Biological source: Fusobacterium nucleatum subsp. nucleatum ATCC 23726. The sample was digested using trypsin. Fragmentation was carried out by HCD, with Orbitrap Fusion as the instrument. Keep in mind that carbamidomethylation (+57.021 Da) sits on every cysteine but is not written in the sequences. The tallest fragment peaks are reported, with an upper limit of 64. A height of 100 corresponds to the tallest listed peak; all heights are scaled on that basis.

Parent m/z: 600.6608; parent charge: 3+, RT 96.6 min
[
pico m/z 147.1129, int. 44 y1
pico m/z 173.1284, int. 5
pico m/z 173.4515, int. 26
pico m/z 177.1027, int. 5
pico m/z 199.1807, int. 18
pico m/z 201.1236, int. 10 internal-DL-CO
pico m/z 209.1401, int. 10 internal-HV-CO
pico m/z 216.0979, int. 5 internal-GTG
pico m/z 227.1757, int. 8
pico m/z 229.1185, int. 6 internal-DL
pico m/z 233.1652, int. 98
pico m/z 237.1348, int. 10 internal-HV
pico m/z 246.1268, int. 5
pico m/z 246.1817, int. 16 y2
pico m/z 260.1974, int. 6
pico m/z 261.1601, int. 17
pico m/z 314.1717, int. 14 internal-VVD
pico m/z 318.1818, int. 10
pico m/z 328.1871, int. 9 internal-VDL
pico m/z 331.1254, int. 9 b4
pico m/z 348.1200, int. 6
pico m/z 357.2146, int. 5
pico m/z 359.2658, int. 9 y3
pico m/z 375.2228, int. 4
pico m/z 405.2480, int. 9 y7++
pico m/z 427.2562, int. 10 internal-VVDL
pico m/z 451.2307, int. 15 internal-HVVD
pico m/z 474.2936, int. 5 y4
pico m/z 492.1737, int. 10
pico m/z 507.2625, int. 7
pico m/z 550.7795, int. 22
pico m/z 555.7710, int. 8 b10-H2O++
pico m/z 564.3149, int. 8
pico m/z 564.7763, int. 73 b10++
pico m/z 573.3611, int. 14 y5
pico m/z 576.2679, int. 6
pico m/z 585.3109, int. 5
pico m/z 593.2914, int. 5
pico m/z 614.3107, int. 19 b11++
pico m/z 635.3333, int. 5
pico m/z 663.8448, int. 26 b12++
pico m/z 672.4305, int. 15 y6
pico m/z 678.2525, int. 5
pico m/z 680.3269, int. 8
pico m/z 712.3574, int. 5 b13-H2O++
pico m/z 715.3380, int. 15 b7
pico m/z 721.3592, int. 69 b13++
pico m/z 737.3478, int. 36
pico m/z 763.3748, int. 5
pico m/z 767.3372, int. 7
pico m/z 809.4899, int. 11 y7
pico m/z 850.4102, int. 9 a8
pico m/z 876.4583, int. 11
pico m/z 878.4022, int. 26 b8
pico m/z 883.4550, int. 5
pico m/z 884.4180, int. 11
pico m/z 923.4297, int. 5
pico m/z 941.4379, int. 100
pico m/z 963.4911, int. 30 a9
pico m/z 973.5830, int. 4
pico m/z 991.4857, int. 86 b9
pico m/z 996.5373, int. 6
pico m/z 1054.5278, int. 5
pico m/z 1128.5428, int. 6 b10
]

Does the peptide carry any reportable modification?
No, nothing to report.

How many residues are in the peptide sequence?
Peptide length = 16 residues.

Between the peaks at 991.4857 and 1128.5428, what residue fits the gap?
That is a gap of 137.0571, so it matches histidine (H) (residue mass 137.0589).

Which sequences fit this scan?
DGTGIRDYIHVVDLVK, probability 0.99

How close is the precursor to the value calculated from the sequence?
Since the calculated m/z is 600.6599, the error works out to +1.6 ppm.

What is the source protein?
UDP-glucose 4-epimerase (galE, D5RBX1), residues 218 to 233.

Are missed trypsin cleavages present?
Yes, 1: after R6.

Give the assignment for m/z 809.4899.
Peak m/z 809.4899 -> y7: the last 7 residues (HVVDLVK), charge 1+.